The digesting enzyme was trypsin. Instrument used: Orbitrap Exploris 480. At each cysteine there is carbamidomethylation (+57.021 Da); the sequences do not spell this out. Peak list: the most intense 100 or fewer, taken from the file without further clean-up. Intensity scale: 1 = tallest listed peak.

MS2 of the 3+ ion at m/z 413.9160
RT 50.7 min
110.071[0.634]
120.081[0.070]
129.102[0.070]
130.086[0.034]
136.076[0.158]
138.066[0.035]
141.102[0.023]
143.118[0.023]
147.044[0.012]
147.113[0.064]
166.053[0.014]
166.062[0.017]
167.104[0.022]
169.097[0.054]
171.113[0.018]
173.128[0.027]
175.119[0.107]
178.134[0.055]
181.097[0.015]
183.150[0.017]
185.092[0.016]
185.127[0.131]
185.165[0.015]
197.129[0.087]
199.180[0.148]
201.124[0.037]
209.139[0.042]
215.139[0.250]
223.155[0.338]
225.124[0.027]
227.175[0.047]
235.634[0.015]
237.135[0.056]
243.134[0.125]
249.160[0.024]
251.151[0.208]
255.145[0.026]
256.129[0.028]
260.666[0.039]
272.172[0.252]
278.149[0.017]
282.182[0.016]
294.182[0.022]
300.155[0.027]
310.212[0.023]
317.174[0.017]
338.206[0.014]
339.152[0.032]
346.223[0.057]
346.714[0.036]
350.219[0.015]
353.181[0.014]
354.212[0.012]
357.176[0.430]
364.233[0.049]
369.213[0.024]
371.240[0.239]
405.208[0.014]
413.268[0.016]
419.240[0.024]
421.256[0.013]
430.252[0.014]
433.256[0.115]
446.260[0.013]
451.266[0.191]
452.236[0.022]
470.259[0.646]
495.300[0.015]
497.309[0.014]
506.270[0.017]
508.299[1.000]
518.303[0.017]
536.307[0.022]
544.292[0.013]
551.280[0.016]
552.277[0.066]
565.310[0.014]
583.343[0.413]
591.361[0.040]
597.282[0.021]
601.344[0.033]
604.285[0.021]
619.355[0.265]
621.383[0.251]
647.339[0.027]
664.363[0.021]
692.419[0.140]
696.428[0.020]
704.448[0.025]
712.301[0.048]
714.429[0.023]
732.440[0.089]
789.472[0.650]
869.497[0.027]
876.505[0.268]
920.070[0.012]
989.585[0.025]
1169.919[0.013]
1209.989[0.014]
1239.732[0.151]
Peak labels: imm. H 110.071; int(PA-CO) 141.102; int(PA) 169.097; int(LS-CO) 173.128; y_1+ 175.119; int(SP) 185.092; int(AI) 185.127; int(VP) 197.129; int(IL-CO) 199.180; int(LS) 201.124; int(HV-CO) 209.139; a_2+ 223.155; int(IL) 227.175; int(HV) 237.135; b_2+ 251.151; y_2-NH3+ 255.145; int(SPA) 256.129; y_2+ 272.172; int(PAI) 282.182; b_3-H2O+ 346.223; y_6++ 346.714; int(IHV) 350.219; y_3-NH3+ 354.212; b_3+ 364.233; int(LSPA) 369.213; y_3+ 371.240; int(PAIH) 419.240; int(AIHV) 421.256; b_4-H2O+ 433.256; b_4+ 451.266; y_9++ 495.300; y_4+ 508.299; a_6+ 591.361; b_6-H2O+ 601.344; b_6+ 619.355; y_5+ 621.383; y_6+ 692.419; a_7+ 704.448; b_7-H2O+ 714.429; b_7+ 732.440; y_7+ 789.472; b_8+ 869.497; y_8+ 876.505; y_9+ 989.585; p+ 1239.732
Interpretation: HILSPAIHVPR
Reliability: 99%
Molecular formula: C57H94N18O13; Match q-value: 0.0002; Measured neutral mass: 1238.726 Da; Cleavage: one end was not made by the enzyme; Order not shown by the fragments: H1-I2